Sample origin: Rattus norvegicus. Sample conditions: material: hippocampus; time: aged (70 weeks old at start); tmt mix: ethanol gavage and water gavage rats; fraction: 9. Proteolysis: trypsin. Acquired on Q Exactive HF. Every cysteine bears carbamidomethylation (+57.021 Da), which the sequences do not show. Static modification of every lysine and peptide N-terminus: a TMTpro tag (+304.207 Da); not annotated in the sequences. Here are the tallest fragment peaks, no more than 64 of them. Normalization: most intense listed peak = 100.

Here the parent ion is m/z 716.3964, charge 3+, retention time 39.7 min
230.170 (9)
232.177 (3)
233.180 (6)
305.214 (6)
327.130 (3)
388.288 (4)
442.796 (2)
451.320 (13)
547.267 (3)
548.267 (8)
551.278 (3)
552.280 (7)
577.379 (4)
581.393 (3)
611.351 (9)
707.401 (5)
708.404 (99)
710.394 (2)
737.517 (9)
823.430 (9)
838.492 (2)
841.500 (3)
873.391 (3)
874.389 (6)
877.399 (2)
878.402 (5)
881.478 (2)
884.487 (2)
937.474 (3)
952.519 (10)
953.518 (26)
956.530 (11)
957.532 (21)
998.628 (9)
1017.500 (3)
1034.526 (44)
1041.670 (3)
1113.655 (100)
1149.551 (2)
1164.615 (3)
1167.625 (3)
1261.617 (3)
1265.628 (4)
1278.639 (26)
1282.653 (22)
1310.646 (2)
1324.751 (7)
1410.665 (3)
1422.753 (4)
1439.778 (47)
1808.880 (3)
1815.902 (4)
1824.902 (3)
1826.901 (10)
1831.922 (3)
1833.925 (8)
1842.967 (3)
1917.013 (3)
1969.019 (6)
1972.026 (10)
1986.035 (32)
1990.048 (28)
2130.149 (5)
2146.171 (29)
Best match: KFNDPNDPCK [almost certain]
Calculated monoisotopic mass: 2146.1663 Da
Precursor mass error: +0.5 ppm
Bond coverage: 9 of 9
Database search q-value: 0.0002
Protein: ATP-dependent RNA helicase SUPV3L1, mitochondrial (Supv3l1, Q5EBA1)
Position in protein: 410-419
Organism: Rattus norvegicus
Order not fixed by the main ion series: none
Assigned peaks:
230.170 (9) none
232.177 (3) none
233.180 (6) none
305.214 (6) tag ion
327.130 (3) internal NDP
388.288 (4) none
442.796 (2) b2^2
451.320 (13) y1
547.267 (3) none
548.267 (8) none
551.278 (3) none
552.280 (7) none
577.379 (4) none
581.393 (3) none
611.351 (9) y2
707.401 (5) none
708.404 (99) y3
710.394 (2) parent-H2O^3
737.517 (9) b1
823.430 (9) y4
838.492 (2) none
841.500 (3) none
873.391 (3) none
874.389 (6) none
877.399 (2) none
878.402 (5) none
881.478 (2) none
884.487 (2) none
937.474 (3) y5
952.519 (10) none
953.518 (26) none
956.530 (11) none
957.532 (21) none
998.628 (9) b3
1017.500 (3) y6-NH3
1034.526 (44) y6
1041.670 (3) none
1113.655 (100) b4
1149.551 (2) y7
1164.615 (3) none
1167.625 (3) none
1261.617 (3) none
1265.628 (4) none
1278.639 (26) none
1282.653 (22) none
1310.646 (2) none
1324.751 (7) b6
1410.665 (3) y9
1422.753 (4) b7-NH3
1439.778 (47) b7
1808.880 (3) none
1815.902 (4) none
1824.902 (3) none
1826.901 (10) none
1831.922 (3) none
1833.925 (8) none
1842.967 (3) none
1917.013 (3) none
1969.019 (6) none
1972.026 (10) none
1986.035 (32) none
1990.048 (28) none
2130.149 (5) none
2146.171 (29) none